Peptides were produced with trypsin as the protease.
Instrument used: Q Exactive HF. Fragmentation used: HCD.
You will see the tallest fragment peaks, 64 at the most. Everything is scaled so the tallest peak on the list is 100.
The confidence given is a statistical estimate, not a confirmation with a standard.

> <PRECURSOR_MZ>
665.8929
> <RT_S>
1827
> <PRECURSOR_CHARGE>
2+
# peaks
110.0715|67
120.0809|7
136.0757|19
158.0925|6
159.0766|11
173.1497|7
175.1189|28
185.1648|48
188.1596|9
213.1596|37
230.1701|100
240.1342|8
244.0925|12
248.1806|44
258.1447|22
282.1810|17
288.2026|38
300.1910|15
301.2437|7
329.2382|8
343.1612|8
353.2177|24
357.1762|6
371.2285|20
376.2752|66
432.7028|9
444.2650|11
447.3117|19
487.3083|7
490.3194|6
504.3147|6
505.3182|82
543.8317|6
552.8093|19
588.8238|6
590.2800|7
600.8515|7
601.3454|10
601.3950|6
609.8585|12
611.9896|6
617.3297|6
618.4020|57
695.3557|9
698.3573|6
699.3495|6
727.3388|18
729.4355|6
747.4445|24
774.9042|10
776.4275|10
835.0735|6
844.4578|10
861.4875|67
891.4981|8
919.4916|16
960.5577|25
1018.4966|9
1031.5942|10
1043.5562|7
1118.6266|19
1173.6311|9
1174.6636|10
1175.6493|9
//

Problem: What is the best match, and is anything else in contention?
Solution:
1) LVSAVNEIEK[+229.1629], 99%

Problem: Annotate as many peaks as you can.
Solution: 230.1701 = tag ion; 505.3182 = y2; 861.4875 = y5; 376.2752 = y1; 618.4020 = y3; 185.1648 = a2; 213.1596 = b2; 960.5577 = y6; 353.2177 = b4-H2O; 747.4445 = y4; 258.1447 = internal VSA; 371.2285 = b4; 1118.6266 = y8; 282.1810 = b3-H2O; 300.1910 = b3; 244.0925 = internal NE; 159.0766 = internal SA; 1031.5942 = y7; 844.4578 = y5-NH3; 240.1342 = internal VSA-H2O; 343.1612 = internal VNE; 487.3083 = y2-H2O; 729.4355 = y4-H2O; 357.1762 = internal NEI

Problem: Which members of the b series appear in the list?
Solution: b2, b3 and b4.

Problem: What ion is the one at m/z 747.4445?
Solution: The ion y4 gives the peak at m/z 747.4445; it corresponds to the last 4 residues (EIEK), charge 1+.

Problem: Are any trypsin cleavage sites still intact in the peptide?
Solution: Count: 0.